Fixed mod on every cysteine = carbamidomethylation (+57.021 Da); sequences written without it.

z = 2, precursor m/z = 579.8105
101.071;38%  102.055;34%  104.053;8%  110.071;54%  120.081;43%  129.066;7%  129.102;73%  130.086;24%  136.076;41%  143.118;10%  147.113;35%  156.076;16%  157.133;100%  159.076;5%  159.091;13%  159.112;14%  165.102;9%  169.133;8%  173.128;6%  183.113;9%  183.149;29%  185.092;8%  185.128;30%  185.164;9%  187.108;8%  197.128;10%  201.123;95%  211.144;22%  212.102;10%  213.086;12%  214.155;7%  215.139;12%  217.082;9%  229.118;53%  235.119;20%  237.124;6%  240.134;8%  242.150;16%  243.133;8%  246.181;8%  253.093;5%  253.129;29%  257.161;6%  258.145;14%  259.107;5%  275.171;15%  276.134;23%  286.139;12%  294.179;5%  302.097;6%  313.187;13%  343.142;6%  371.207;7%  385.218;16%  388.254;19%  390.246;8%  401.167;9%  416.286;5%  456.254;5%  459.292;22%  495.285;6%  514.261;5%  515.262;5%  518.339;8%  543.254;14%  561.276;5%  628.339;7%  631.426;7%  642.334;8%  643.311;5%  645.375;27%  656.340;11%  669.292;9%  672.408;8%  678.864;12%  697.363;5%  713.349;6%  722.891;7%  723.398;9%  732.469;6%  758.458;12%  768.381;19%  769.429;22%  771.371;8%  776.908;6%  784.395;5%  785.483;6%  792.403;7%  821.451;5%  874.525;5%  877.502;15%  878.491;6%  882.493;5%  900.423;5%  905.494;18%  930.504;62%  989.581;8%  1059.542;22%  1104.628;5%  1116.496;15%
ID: VEGDIWALQK (secure)
Chemical formula: C53H83N13O16; Error: -1.4 ppm; Intensity explained: 40%; Cleavages seen: 9 of 9; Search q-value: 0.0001; From protein: Large ribosomal subunit protein mL49 (MRPL49, Q13405); Protein positions: 113-122; Organism: Homo sapiens; Residues the ladder does not order: none
Peak assignments: 201.12 a2 | 129.10 y1-H2O | 930.50 y8 | 229.12 b2 | 101.07 Imm-Q | 147.11 y1 | 102.06 Imm-E | 645.38 y5 | 130.09 y1-NH3 | 459.29 y4 | 1059.54 y9 | 388.25 y3 | 275.17 y2 | 258.15 a3 | 159.09 Imm-W | 313.19 int ALQ | 286.14 b3 | 758.46 y6 | 401.17 b4 | 771.37 b7 | 371.21 int IWA | 628.34 y5-NH3 | 302.10 int EGD | 257.16 y2-H2O

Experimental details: This sample is of Homo sapiens origin. Sample details: material: brain; extract: sarkosyl-insoluble fraction; method: label-free LC-MS/MS, Q Exactive Plus. Proteins were proteolysed with trypsin. MS/MS fragmentation: HCD.